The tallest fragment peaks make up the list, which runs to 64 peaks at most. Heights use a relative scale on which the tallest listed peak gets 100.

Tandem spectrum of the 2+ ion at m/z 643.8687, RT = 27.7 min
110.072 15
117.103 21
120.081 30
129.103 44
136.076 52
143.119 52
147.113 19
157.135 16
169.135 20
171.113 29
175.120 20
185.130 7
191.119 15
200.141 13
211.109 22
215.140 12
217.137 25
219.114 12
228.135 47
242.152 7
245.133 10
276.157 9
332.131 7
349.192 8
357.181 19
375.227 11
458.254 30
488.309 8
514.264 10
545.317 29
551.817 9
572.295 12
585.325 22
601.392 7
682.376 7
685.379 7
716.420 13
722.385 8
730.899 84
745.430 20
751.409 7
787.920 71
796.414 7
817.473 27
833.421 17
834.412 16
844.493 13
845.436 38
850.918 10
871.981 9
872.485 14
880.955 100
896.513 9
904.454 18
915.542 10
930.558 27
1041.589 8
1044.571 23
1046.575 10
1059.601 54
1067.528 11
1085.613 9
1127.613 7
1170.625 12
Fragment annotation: 129.103 (y1-H2O); 147.113 (y1); 200.141 (a2); 211.109 (b2-NH3); 228.135 (b2); 276.157 (y2); 357.181 (b3); 375.227 (y3); 488.309 (y4); 585.325 (y10-H2O^2); 601.392 (y5); 716.420 (y6); 817.473 (y7); 930.558 (y8); 1041.589 (y9-H2O); 1059.601 (y9); 1170.625 (y10-NH3)
Match: VQELTDLIVEK (high)
Mods: none; Precursor error: +7.7 ppm; Matched intensity: 27%; Neutral mass: 1285.723 Da
Looks chimeric with: IMEAVSIPVMAK [z=2] - 245.133 (b2); 349.192 (y3); 545.317 (y5); 745.430 (y7); 915.542 (y9)

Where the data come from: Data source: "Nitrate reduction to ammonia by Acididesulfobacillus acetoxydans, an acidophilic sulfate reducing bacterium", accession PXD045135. Sample origin: Acididesulfobacillus acetoxydans. Sample details: strain: DSM 29876; material: cells; medium: anoxic basal medium with glycerol and yeast extract; time: mid-exponential phase; treatment: nitrate as electron acceptor (20 mM nitrate). Digestion: trypsin. How were the spectra acquired? On Orbitrap Exploris 480, using HCD.